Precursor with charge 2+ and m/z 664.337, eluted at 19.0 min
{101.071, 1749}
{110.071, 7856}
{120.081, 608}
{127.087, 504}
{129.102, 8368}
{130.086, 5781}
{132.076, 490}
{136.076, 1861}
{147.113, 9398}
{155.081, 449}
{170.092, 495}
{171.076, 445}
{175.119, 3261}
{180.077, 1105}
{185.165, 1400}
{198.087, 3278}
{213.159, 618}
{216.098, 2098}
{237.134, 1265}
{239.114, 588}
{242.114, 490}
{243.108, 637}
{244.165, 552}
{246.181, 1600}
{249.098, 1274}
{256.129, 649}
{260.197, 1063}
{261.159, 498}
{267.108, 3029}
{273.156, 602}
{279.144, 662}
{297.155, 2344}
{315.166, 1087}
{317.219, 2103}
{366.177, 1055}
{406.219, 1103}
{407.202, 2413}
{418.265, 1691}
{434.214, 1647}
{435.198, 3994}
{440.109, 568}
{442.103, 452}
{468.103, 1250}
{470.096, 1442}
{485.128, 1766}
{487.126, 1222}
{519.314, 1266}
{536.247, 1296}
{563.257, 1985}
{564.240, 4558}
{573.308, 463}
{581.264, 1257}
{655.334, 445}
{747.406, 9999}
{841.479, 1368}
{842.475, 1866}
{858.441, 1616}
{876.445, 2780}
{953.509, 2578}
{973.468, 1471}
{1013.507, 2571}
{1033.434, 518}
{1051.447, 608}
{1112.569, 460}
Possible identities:
1) QSVHEPMTTGLK (99%)
Modified residues: none
Calculated monoisotopic mass: 1326.6602 Da
Explained intensity: 70%
Neutral mass: 1326.659 Da
Order not fixed by the main ion series: Q1-S2, P6-M7
Fragment matches:
- 147.113: y1
- 260.197: y2
- 317.219: y3
- 418.265: y4
- 519.314: y5
- 747.406: y7
- 876.445: y8
- 1013.507: y9
- 1112.569: y10
- 216.098: b2
- 315.166: b3
- 581.264: b5
- 129.102: y1-H2O
- 130.086: y1-NH3
- 858.441: y8-H2O
- 198.087: b2-H2O
- 297.155: b3-H2O
- 434.214: b4-H2O
- 435.198: b4-NH3
- 563.257: b5-H2O
- 564.240: b5-NH3
- 1051.447: b10-NH3
- 101.071: a1
- 655.334: precursor-H2O^2
- 237.134: int VH
- 239.114: int HE-CO
- 249.098: int HE-H2O
- 267.108: int HE
- 366.177: int VHE
- 110.071: Imm-H

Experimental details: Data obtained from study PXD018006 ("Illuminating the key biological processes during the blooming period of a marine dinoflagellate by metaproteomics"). Organism(s): Prorocentrum donghaiense. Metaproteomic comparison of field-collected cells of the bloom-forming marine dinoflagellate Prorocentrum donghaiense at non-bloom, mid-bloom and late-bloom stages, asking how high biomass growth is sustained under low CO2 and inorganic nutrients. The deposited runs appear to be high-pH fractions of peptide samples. Experimental condition: material: cells (field phytoplankton); setting: coastal sea, dinoflagellate bloom area; extract: tryptic peptides, high-pH reversed-phase fraction. Peptides were generated by digestion with trypsin. Instrument: Q Exactive HF, HCD.